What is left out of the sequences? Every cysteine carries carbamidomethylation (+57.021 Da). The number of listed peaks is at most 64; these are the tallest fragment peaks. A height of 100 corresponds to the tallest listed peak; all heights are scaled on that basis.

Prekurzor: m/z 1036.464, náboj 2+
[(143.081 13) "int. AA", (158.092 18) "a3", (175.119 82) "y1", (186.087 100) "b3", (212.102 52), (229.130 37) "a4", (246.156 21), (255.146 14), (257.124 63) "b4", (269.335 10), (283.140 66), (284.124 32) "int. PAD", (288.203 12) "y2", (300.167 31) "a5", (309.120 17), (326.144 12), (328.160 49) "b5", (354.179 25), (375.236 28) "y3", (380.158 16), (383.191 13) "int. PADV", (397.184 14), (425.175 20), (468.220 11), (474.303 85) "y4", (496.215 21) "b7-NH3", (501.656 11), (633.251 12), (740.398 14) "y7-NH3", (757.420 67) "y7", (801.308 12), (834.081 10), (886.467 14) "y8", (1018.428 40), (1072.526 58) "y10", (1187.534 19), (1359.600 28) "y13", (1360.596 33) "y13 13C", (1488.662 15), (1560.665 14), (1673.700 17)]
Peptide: GGAAAANAEGDDGEEPADVSLR
Match confidence: high, 99%
Calculated mass: 2070.9090 Da; Intensity explained: 65%; Bond coverage: 11 of 21; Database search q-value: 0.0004; Protein match: Protein kinase domain-containing protein (CHLRE_03g164250v5, A0A2K3DWM0); Order not fixed by the main ion series: G1-A3, A6-E9, G10-D12, G13-E14, P16-D18

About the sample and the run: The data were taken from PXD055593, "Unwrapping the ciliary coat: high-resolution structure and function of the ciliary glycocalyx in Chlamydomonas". Organism: Chlamydomonas reinhardtii. The sample: strain: M32; genotype: wild type; material: isolated cilia. The protease used was trypsin. The instrument in this experiment was Q Exactive HF; ions were fragmented by HCD.